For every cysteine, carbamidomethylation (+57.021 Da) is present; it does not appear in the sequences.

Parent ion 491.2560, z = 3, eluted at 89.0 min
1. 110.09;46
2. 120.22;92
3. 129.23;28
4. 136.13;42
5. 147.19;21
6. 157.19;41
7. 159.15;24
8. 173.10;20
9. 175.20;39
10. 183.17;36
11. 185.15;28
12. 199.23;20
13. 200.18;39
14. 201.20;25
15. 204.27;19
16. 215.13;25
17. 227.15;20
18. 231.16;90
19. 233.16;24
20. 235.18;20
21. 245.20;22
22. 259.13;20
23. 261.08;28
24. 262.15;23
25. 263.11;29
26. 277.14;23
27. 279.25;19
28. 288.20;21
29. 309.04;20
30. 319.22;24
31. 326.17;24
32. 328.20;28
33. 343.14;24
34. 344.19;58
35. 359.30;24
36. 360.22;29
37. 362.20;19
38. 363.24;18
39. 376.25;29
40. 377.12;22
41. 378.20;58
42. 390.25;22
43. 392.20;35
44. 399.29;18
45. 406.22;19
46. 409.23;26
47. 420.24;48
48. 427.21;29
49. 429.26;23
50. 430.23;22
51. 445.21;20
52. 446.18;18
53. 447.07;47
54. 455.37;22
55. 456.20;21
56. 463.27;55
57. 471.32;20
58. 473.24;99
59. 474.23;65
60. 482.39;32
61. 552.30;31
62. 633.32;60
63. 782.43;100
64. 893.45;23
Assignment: QDNLLAAIWQDGK - fairly confident
Modifications: none | Calculated monoisotopic mass: 1470.7467 Da | Mass error: -0.4 ppm | Matched intensity: 17% | Bonds covered: 8 of 12 | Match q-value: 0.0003 | Measured neutral mass: 1470.746 Da
Peak assignments: 147.19 = y1, 204.27 = y2, 319.22 = y3, 447.07 = y4, 633.32 = y5, 409.23 = y7^2, 445.21 = y8^2, 471.32 = b4, 328.20 = b6^2, 420.24 = b8^2, 429.26 = y4-18, 159.15 = imm. W

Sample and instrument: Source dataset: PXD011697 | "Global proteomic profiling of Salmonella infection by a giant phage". Source species: Salmonella phage SPN3US. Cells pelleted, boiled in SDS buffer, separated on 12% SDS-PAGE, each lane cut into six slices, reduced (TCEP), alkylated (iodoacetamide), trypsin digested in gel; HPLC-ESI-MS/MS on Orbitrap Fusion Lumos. The sample: material: cells; medium: M9CA medium with glucose. Peptides were generated by digestion with trypsin. Spectra from Orbitrap Fusion Lumos. Fragment m/z values are accurate only to about 0.5.